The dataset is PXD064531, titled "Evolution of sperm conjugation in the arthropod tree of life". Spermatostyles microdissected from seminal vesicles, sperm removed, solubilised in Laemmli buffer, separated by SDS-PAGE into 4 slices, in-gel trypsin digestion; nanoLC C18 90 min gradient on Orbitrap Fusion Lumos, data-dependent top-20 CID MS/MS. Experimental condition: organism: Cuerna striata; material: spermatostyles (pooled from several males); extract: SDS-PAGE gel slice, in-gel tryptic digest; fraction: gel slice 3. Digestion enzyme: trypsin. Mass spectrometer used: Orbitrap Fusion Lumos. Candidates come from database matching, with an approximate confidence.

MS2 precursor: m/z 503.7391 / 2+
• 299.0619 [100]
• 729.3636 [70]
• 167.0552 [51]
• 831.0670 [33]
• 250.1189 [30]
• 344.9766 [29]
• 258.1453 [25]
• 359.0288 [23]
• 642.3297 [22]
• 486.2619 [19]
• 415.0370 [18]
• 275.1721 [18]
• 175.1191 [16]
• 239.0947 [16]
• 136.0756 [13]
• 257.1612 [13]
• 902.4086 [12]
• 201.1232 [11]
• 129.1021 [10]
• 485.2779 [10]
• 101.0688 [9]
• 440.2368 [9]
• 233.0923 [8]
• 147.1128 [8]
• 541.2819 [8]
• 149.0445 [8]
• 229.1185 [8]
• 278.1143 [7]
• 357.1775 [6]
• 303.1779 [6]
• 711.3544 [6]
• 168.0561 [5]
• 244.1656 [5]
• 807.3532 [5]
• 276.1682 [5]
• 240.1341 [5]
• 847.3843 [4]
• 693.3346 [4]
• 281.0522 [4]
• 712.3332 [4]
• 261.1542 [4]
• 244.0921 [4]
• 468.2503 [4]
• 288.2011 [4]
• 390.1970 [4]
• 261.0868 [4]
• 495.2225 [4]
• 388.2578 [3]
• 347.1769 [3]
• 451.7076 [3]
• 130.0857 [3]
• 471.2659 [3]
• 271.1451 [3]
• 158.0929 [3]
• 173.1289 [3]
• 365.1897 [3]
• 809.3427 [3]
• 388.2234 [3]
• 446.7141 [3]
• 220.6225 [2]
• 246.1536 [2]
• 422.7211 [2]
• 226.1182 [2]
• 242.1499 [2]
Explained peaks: Y immonium at 136.0756, y1-NH3 at 158.0929, y1 at 175.1191, y4²⁺ at 220.6225, y2 at 246.1536, a2 at 250.1189, b2-NH3 at 261.0868, y5²⁺ at 271.1451, b2 at 278.1143, y3 at 303.1779, y7²⁺ at 365.1897, y4 at 440.2368, y8²⁺ at 446.7141, parent-NH3²⁺ at 495.2225, y5 at 541.2819, y6 at 642.3297, y7-H2O at 711.3544, y7-NH3 at 712.3332, y7 at 729.3636
Shortlist:
1) NYSTTHGAR - 0.99
Modifications: none
Molecular formula: C41H63N15O15
Mass error: +0.8 ppm
Matched intensity: 29%
Backbone bonds with an ion: 8 of 8
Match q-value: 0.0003
From protein: Amine oxidase domain-containing protein (g.28406, A0A1B6GBZ3)
Protein positions: 518-526
Residues whose order the peaks leave open: none